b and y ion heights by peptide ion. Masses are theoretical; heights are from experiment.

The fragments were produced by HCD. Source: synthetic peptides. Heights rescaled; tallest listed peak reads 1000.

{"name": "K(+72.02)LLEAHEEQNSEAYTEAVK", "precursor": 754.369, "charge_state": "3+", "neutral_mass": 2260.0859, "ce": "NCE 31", "x": [147.113, 246.181, 314.207, 317.218, 382.719, 427.292, 446.261, 547.309, 575.791, 627.371, 632.812, 676.328, 710.372, 740.849, 764.430, 781.409, 817.868, 853.387, 893.473, 908.423, 910.452, 917.908, 974.450, 997.484, 1008.463, 1022.515, 1030.992, 1111.527, 1150.574, 1264.617, 1368.628], "height": [1000, 252, 498, 123, 337, 246, 183, 283, 139, 102, 402, 34, 343, 48, 23, 698, 318, 164, 103, 751, 209, 46, 321, 647, 396, 253, 255, 27, 151, 44, 102], "ann": ["y1", "y2", "b2", "y3", "b6++", "b3", "y4", "y5", "b9++", "b5", "b10++", "b11++", "y6", "b12++", "b6", "y7", "y14++", "y15++", "b7", "b15++", "y8", "y16++", "y17++", "y9", "b17++", "b8", "y18++", "y10", "b9", "b10", "y12"]}

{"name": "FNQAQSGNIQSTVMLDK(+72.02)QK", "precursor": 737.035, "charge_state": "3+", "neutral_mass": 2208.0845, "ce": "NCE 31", "x": [147.113, 262.119, 275.171, 352.203, 390.177, 417.723, 461.214, 475.287, 589.273, 590.314, 625.326, 676.305, 703.398, 733.326, 810.917, 834.439, 847.369, 910.465, 933.507, 960.453, 1034.555, 1088.512, 1121.587, 1175.544, 1249.646, 1362.730, 1476.773], "height": [214, 217, 93, 46, 343, 31, 243, 384, 273, 637, 15, 108, 437, 48, 4, 1000, 217, 4, 423, 174, 183, 58, 497, 13, 130, 6, 5], "ann": ["y1", "b2", "y2", "y5++", "b3", "y6++", "b4", "y3", "b5", "y4", "y10++", "b6", "y5", "b7", "y14++", "y6", "b8", "y16++", "y7", "b9", "y8", "b10", "y9", "b11", "y10", "y11", "y12"]}

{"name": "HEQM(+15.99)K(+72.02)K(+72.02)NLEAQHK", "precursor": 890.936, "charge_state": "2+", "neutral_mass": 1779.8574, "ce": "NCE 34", "x": [147.113, 267.109, 284.172, 395.167, 412.230, 483.267, 528.743, 542.203, 585.285, 612.310, 725.394, 742.319, 817.883, 822.406, 839.437, 942.435, 1039.553, 1056.478, 1169.562, 1239.669, 1298.604, 1369.642, 1386.705, 1497.700, 1514.763], "height": [78, 1000, 694, 143, 102, 296, 49, 92, 92, 159, 82, 131, 47, 110, 287, 161, 235, 136, 140, 159, 132, 173, 51, 316, 92], "ann": ["y1", "b2", "y2", "b3", "y3", "y4", "b7++", "b4", "b8++", "y5", "y6", "b5", "b12++", "y12++", "y7", "b6", "y8", "b7", "b8", "y9", "b9", "b10", "y10", "b11", "y11"]}

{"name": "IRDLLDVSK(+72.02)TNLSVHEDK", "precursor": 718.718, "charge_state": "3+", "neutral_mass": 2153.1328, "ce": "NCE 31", "x": [147.113, 262.140, 270.192, 314.158, 357.674, 385.219, 391.182, 413.245, 456.761, 471.238, 498.303, 521.762, 528.241, 556.819, 607.343, 611.388, 621.820, 627.310, 664.364, 665.336, 714.342, 714.870, 720.906, 726.414, 825.483, 827.426, 882.486, 885.468, 912.515, 941.469, 947.007, 1004.521, 1021.032, 1042.516, 1112.631, 1213.679, 1242.632, 1329.664], "height": [597, 299, 139, 33, 101, 21, 130, 14, 105, 201, 166, 8, 438, 54, 72, 263, 13, 213, 22, 137, 861, 25, 195, 1000, 543, 247, 31, 27, 221, 760, 141, 118, 23, 680, 152, 111, 22, 15], "ann": ["y1", "y2", "b2", "y5++", "y6++", "b3", "y3", "b7++", "b8++", "y8++", "b4", "y9++", "y4", "b9++", "b10++", "b5", "y10++", "y5", "b11++", "y11++", "y6", "y12++", "b12++", "b6", "b7", "y7", "b15++", "y15++", "b8", "y8", "b16++", "b17++", "y17++", "y9", "b9", "b10", "y10", "y11"]}

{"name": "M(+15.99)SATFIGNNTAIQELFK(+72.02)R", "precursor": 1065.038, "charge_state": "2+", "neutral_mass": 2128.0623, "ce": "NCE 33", "x": [175.119, 375.235, 522.303, 635.388, 764.430, 892.489, 912.486, 952.419, 1005.573, 1076.610, 1177.658], "height": [567, 434, 626, 572, 487, 1000, 40, 89, 819, 797, 921], "ann": ["y1", "y2", "y3", "y4", "y5", "y6", "y15++", "b9", "y7", "y8", "y9"]}

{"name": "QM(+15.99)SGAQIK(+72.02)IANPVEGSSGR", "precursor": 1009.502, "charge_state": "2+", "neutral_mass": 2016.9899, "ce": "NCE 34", "x": [175.119, 232.140, 276.101, 319.172, 363.133, 406.204, 420.155, 463.226, 491.192, 592.269, 619.250, 691.337, 732.334, 788.390, 902.433, 932.451, 945.473, 973.470, 1086.554, 1286.670, 1399.754, 1527.812, 1598.850, 1655.871, 1742.903], "height": [153, 55, 149, 97, 34, 50, 30, 472, 144, 192, 82, 66, 37, 839, 475, 36, 116, 861, 698, 1000, 386, 246, 82, 101, 177], "ann": ["y1", "y2", "b2", "y3", "b3", "y4", "b4", "y5", "b5", "y6", "b6", "y7", "b7", "y8", "y9", "b8", "y18++", "y10", "y11", "y12", "y13", "y14", "y15", "y16", "y17"]}

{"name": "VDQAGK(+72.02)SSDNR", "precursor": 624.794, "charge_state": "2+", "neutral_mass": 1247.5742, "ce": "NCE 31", "x": [175.119, 215.103, 289.162, 343.161, 389.688, 404.189, 414.198, 418.199, 423.204, 453.717, 471.220, 491.221, 517.747, 575.260, 578.253, 671.336, 758.368, 778.369, 835.390, 906.428, 1034.486, 1074.470, 1149.513], "height": [66, 245, 422, 340, 29, 69, 120, 33, 9, 20, 19, 231, 74, 7, 725, 17, 4, 172, 1000, 680, 158, 1, 140], "ann": ["y1", "b2", "y2", "b3", "y6++", "y3", "b4", "y7++", "b8++", "y8++", "b5", "y4", "y9++", "y10++", "y5", "b6", "b7", "y6", "y7", "y8", "y9", "b10", "y10"]}

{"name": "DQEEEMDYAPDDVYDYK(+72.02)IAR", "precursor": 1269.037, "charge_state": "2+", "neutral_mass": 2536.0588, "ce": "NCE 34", "x": [175.119, 244.093, 373.135, 722.420, 1426.685, 1497.722], "height": [707, 1000, 467, 558, 369, 349], "ann": ["y1", "b2", "b3", "y5", "y11", "y12"]}

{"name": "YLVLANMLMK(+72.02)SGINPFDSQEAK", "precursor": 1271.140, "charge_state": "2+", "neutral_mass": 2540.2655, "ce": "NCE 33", "x": [147.113, 218.150, 277.155, 376.223, 475.251, 562.283, 677.310, 921.431, 1035.474, 1205.580, 1292.612, 1492.728, 1623.768], "height": [227, 116, 521, 380, 133, 393, 186, 1000, 323, 140, 435, 166, 153], "ann": ["y1", "y2", "b2", "b3", "y4", "y5", "y6", "y8", "y9", "y11", "y12", "y13", "y14"]}

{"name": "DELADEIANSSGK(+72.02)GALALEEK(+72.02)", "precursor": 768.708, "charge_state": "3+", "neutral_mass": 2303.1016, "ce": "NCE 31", "x": [110.071, 239.113, 245.077, 358.161, 429.198, 477.219, 544.225, 551.803, 580.314, 590.303, 623.830, 661.340, 673.268, 730.331, 759.886, 774.424, 786.352, 822.392, 845.461, 857.389, 902.483, 938.463, 971.432, 1145.496, 1159.620, 1246.652, 1333.685, 1447.728], "height": [321, 5, 1000, 395, 244, 113, 102, 28, 106, 319, 8, 232, 192, 43, 125, 333, 120, 46, 80, 66, 366, 30, 37, 29, 86, 49, 37, 40], "ann": ["y1++", "y3++", "b2", "b3", "b4", "y3", "b5", "y9++", "y10++", "y4", "y11++", "y5", "b6", "b14++", "y14++", "y6", "b7", "b16++", "y7", "b8", "y8", "y17++", "b9", "b11", "y10", "y11", "y12", "y13"]}

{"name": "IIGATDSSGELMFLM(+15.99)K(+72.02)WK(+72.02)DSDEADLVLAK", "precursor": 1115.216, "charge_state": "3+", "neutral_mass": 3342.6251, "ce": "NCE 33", "x": [147.113, 218.150, 227.175, 284.197, 331.234, 430.302, 543.386, 931.437, 1044.521, 1060.552, 1175.561, 1175.579, 1322.630, 1375.695], "height": [1000, 475, 263, 165, 571, 170, 270, 192, 270, 329, 640, 640, 325, 600], "ann": ["y1", "y2", "b2", "b3", "y3", "y4", "y5", "b10", "b11", "y10", "b12", "y11", "b13", "y12"]}

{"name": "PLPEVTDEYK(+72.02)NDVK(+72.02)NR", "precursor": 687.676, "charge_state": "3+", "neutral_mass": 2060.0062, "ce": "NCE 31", "x": [175.119, 211.144, 245.143, 289.162, 294.677, 308.197, 409.212, 437.239, 489.278, 509.270, 536.308, 588.346, 590.801, 637.356, 655.323, 703.373, 712.836, 752.383, 763.360, 786.875, 817.416, 881.425, 925.942, 982.484, 1017.532, 1044.488, 1180.596, 1244.604, 1309.638, 1424.665, 1473.674, 1525.713], "height": [287, 207, 31, 218, 21, 10, 66, 103, 258, 132, 126, 511, 60, 70, 3, 393, 3, 100, 7, 8, 1000, 209, 51, 7, 288, 218, 49, 15, 12, 28, 6, 30], "ann": ["y1", "b2", "y3++", "y2", "y4++", "b3", "y6++", "b4", "y3", "y7++", "b5", "y4", "y8++", "b6", "y9++", "y5", "y10++", "b7", "y11++", "b13++", "y6", "b8", "y14++", "y15++", "y7", "b9", "y8", "b10", "y9", "y10", "b12", "y11"]}

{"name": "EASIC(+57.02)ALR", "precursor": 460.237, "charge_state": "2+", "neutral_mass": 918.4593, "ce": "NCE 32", "x": [175.119, 201.087, 260.139, 288.119, 288.203, 316.681, 359.240, 360.197, 395.716, 519.271, 632.355, 719.387, 790.424], "height": [188, 83, 59, 20, 107, 59, 334, 11, 4, 1000, 126, 355, 35], "ann": ["y1", "b2", "y4++", "b3", "y2", "y5++", "y3", "y6++", "y7++", "y4", "y5", "y6", "y7"]}

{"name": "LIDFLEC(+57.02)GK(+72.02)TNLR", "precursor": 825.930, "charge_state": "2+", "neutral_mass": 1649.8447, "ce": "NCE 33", "x": [175.119, 227.175, 288.203, 342.202, 402.246, 489.271, 503.294, 602.355, 703.410, 760.431], "height": [201, 374, 126, 1000, 112, 277, 321, 61, 128, 695], "ann": ["y1", "b2", "y2", "b3", "y3", "b4", "y4", "b5", "y5", "y6"]}